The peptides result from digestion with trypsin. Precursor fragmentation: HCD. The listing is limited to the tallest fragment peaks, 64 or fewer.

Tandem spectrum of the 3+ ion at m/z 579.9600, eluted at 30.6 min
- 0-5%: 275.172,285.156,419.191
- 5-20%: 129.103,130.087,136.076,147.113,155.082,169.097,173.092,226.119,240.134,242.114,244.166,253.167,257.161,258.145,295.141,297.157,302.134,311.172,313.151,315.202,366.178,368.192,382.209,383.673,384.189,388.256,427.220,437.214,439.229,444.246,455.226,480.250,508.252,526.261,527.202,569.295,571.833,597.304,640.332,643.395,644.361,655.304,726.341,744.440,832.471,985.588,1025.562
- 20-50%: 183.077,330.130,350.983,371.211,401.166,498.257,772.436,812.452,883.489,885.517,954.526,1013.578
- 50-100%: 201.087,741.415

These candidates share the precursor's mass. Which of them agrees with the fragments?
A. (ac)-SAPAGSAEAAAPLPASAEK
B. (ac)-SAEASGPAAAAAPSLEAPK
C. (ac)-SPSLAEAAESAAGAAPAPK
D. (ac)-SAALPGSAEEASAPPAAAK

Answer: B, (ac)-SAEASGPAAAAAPSLEAPK. The b and y ions that match come to 6 for A, 14 for B, 5 for C and 2 for D.

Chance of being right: 99%
Peak identities: 741.415 y7 | 201.087 b2 | 330.130 b3 | 183.077 b2-18 | 883.489 y9 | 812.452 y8 | 954.526 y10 | 371.211 y7^2 | 498.257 internal PSLEA | 401.166 b4 | 244.166 y2 | 147.113 y1 | 1025.562 y11 | 644.361 y6 | 129.103 y1-18 | 315.202 y3 | 240.134 internal PAA | 427.220 y4-17 | 169.097 internal PA | 226.119 internal GPA | 311.172 internal PAAA | 130.087 y1-17 | 313.151 internal ASGP | 155.082 internal GP | 444.246 y4 | 297.157 internal GPAA | 242.114 internal SGP | 173.092 a2 | 302.134 a3 | 382.209 internal PAAAA | 285.156 internal AAAA